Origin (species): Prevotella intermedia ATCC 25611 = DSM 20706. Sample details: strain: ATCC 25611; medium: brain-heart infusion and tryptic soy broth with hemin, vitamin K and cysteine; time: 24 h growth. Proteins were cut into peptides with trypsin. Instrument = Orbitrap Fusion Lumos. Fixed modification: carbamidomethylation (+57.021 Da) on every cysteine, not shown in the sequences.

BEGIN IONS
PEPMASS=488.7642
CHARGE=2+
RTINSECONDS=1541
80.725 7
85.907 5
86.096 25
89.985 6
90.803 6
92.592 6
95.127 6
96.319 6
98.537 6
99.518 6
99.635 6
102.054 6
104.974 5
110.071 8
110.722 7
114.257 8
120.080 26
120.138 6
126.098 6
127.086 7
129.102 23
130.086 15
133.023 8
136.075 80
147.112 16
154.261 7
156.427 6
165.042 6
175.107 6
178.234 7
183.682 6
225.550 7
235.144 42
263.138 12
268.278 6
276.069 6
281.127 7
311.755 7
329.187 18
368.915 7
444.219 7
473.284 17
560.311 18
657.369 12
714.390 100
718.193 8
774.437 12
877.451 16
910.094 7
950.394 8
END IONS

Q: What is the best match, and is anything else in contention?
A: VYGPSNIAR (prob. 0.99)

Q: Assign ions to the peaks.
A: 714.390 is y7, 136.075 is Imm-Y, 235.144 is a2, 86.096 is Imm-L/I, 560.311 is y5, 329.187 is y6^2+, 473.284 is y4, 877.451 is y8, 263.138 is b2, 657.369 is y6

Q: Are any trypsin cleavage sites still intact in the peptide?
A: Missed cleavages: none.

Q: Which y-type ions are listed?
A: y4, y5, y6, y7 and y8.